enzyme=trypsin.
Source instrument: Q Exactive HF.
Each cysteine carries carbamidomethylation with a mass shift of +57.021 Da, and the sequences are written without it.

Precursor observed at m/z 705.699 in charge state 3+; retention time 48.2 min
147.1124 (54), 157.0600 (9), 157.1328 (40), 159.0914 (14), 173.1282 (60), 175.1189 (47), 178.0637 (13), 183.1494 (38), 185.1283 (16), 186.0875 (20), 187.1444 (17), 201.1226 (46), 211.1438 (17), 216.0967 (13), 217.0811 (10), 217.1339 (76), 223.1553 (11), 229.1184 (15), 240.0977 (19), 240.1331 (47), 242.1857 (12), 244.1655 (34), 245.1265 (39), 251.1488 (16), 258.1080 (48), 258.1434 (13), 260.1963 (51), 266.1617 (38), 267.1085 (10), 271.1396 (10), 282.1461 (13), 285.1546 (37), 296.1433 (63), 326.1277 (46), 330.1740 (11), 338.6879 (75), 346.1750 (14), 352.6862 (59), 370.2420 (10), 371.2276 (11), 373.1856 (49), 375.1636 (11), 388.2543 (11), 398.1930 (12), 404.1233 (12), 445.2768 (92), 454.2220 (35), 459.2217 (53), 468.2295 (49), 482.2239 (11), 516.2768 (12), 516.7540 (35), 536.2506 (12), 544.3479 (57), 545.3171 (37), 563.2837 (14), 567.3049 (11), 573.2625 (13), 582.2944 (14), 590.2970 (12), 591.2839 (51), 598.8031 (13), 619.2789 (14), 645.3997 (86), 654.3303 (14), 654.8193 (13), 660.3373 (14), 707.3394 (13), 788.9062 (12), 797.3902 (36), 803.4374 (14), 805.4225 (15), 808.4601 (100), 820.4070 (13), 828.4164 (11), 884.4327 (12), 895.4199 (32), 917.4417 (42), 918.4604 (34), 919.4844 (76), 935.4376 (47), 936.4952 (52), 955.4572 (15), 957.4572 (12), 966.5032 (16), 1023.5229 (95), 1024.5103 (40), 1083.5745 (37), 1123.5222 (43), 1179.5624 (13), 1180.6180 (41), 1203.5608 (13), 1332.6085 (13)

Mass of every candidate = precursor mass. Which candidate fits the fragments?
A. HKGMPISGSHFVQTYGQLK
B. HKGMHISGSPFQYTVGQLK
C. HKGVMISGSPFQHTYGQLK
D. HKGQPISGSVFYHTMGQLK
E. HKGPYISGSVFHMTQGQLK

Candidate B: HKGMHISGSPFQYTVGQLK.

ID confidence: 99%
Labelled peaks:
147.11 → y1+
173.13 → int(IS-CO)
186.09 → int(GQ)
201.12 → int(IS)
217.13 → int(PF-CO)
223.16 → int(HI-CO)
240.13 → int(ISG-H2O)
242.19 → y2-H2O+
245.13 → int(PF)
251.15 → int(HI)
258.14 → int(ISG)
260.20 → y2+
266.16 → b2+
285.15 → int(VGQ)
296.14 → b5++
326.13 → int(GMH)
352.69 → b6++
370.24 → y3-H2O+
371.23 → y3-NH3+
373.19 → int(PFQ)
388.25 → y3+
445.28 → y4+
454.22 → b4+
459.22 → b9-H2O++
468.23 → b9++
516.75 → b10++
536.25 → int(PFQY)
544.35 → y5+
563.28 → a5+
573.26 → b5-H2O+
590.30 → b11++
591.28 → b5+
645.40 → y6+
654.33 → b12++
808.46 → y7+
917.44 → b9-H2O+
919.48 → y8-NH3+
935.44 → b9+
1083.57 → y9+
1179.56 → b11+
1180.62 → y10+